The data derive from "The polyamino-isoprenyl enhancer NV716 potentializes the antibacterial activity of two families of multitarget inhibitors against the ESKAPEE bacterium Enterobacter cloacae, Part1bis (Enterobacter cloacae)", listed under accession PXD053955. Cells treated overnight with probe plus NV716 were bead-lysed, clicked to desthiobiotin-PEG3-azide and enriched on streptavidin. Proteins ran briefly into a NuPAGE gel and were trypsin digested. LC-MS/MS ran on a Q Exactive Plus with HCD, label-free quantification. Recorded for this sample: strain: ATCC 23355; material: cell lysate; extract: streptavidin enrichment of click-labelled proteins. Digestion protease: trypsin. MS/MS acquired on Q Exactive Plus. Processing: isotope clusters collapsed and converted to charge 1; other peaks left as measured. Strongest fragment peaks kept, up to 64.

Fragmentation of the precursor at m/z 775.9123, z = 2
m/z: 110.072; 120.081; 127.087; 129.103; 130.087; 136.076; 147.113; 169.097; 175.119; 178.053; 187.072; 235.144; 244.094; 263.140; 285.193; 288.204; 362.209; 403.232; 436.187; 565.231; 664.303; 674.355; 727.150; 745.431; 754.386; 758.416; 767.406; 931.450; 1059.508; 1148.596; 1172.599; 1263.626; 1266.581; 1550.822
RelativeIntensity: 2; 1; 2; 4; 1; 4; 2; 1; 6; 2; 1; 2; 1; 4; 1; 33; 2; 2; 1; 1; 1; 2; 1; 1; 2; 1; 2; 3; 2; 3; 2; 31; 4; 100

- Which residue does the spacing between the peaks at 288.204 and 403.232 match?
  The residue mass of aspartate (D) is 115.027, which matches the gap of 115.028.

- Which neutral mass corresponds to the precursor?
  It comes to 1549.810 Da, via (m/z − 1.00728) × 2.

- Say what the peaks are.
  1550.822 [precursor]; 288.204 [y2]; 1263.626 [b11]; 175.119 [y1]; 263.140 [b2]; 136.076 [immonium Y]; 1148.596 [b10]; 235.144 [a2]; 767.406 [precursor-NH3++]; 362.209 [b3]; 1172.599 [y10-NH3]; 403.232 [y3]; 674.355 [y5]; 1059.508 [y9-NH3]

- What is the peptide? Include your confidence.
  {"YVVITSVDRDDLR": "very strong, 99%"}